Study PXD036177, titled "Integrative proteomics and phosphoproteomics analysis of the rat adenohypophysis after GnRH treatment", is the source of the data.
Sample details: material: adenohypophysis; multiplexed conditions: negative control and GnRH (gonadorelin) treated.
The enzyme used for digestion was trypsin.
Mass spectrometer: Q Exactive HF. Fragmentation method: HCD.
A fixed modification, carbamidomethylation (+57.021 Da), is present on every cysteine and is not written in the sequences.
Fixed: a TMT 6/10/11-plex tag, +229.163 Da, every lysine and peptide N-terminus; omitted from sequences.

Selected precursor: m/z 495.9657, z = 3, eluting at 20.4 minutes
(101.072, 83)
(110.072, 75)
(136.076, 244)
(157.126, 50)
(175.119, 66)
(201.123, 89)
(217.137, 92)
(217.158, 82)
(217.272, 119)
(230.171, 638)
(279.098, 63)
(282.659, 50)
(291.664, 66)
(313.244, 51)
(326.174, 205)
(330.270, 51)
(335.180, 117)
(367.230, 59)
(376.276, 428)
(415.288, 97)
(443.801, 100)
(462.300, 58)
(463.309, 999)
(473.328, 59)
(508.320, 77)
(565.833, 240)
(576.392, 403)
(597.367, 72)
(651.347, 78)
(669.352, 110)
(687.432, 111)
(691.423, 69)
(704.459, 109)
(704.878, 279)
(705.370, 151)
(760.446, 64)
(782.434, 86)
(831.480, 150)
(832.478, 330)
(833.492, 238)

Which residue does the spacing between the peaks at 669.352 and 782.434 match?
For a gap of 113.082, the match is leucine or isoleucine (L/I), with residue mass 113.084.

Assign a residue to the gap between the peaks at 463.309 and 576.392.
They sit 113.083 apart, and that matches leucine or isoleucine (L/I) (residue mass 113.084).

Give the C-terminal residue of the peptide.
That is lysine (K).

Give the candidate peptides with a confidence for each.
#1 HSQSLQLSK - 99%

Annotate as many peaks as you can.
y2+: 463.31
cleaved tag: 230.17
y1+: 376.28
y3+: 576.39
b4-H2O++: 326.17
b4++: 335.18
b4+: 669.35
int SL: 201.12
b5+: 782.43
imm(Q): 101.07
b4-H2O+: 651.35
imm(H): 110.07
b3++: 291.66
b1+: 367.23
b3-H2O++: 282.66